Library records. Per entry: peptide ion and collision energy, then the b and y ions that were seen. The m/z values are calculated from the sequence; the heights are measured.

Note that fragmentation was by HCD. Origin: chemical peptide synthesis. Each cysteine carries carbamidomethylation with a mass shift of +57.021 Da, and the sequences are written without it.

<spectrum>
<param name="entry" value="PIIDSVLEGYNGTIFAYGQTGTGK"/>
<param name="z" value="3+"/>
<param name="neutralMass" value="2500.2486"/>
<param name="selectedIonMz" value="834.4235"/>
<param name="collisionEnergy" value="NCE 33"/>
<MZ>147.113 181.605 204.134 211.144 305.182 324.228 362.203 439.255 463.251 515.254 526.287 591.310 625.356 648.331 738.440 811.394 867.482 882.415 882.432 924.504 1029.500 1087.567 1142.584 1201.610 1202.605 1243.632 1258.631 1300.653 1359.679 1414.696</MZ>
<RelativeIntensity>9 10 12 37 10 14 22 33 36 3 14 8 27 69 20 78 23 66 66 27 100 9 23 5 3 4 4 7 5 3</RelativeIntensity>
<ion>"y1" "y4²⁺" "y2" "b2" "y3" "b3" "y4" "b4" "y5" "y10²⁺" "b5" "y6" "b6" "y7" "b7" "y8" "b8" "y17²⁺" "y9" "b9" "y10" "b10" "y11" "b11" "y23²⁺" "y12" "b12" "y13" "b13" "y14"</ion>
</spectrum>

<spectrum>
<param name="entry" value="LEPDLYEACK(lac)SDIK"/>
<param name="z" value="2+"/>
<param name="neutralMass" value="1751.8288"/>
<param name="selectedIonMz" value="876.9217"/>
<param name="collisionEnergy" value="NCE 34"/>
<MZ>147.113 243.134 260.197 662.372</MZ>
<RelativeIntensity>100 64 75 50</RelativeIntensity>
<ion>"y1" "b2" "y2" "y5"</ion>
</spectrum>

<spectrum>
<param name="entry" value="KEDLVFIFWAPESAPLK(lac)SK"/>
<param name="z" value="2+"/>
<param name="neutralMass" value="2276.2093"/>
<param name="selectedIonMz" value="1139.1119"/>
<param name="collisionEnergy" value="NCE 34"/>
<MZ>147.113 234.145 258.145 373.172 434.261 486.256 547.345 585.324 644.398 715.435 732.393 802.467 845.477 931.509 992.545 1010.543 1028.562 1099.599 1178.625 1249.662 1285.679 1432.747 1545.831 1633.826 1692.900</MZ>
<RelativeIntensity>3 8 14 14 28 11 4 17 100 15 21 16 17 2 13 6 76 31 6 12 16 20 7 2 7</RelativeIntensity>
<ion>"y1" "y2" "b2" "b3" "y3" "b4" "y4" "b5" "y5" "y6" "b6" "y7" "b7" "y8" "b8" "y17²⁺" "y9" "y10" "b9" "b10" "y11" "y12" "y13" "b14" "y14"</ion>
</spectrum>

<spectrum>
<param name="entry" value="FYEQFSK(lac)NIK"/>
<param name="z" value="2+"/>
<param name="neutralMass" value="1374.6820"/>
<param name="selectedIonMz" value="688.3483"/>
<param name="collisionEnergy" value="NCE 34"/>
<MZ>147.113 260.197 311.139 374.240 404.732 440.182 568.240 574.356 661.388 808.456 936.515 1065.557 1228.621</MZ>
<RelativeIntensity>25 7 80 42 4 14 5 33 82 100 52 98 17</RelativeIntensity>
<ion>"y1" "y2" "b2" "y3" "y6²⁺" "b3" "b4" "y4" "y5" "y6" "y7" "y8" "y9"</ion>
</spectrum>

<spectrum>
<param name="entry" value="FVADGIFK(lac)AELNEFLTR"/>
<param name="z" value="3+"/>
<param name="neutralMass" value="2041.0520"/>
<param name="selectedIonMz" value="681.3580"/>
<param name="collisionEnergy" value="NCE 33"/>
<MZ>175.119 247.144 268.663 276.167 318.181 389.251 390.206 433.208 446.748 475.753 490.230 511.269 511.271 536.319 603.314 646.846 665.362 720.380 750.382 779.405 892.489 950.498 1021.531 1021.535 1092.568 1150.578 1292.684 1439.753 1506.747</MZ>
<RelativeIntensity>22 35 1 25 14 28 1 14 1 4 10 1 1 57 23 1 39 1 13 100 68 7 62 62 85 3 16 12 1</RelativeIntensity>
<ion>"y1" "b2" "y4²⁺" "y2" "b3" "y3" "y6²⁺" "b4" "y7²⁺" "b8²⁺" "b5" "y8²⁺" "b9²⁺" "y4" "b6" "y10²⁺" "y5" "y11²⁺" "b7" "y6" "y7" "b8" "y8" "b9" "y9" "b10" "y10" "y11" "b13"</ion>
</spectrum>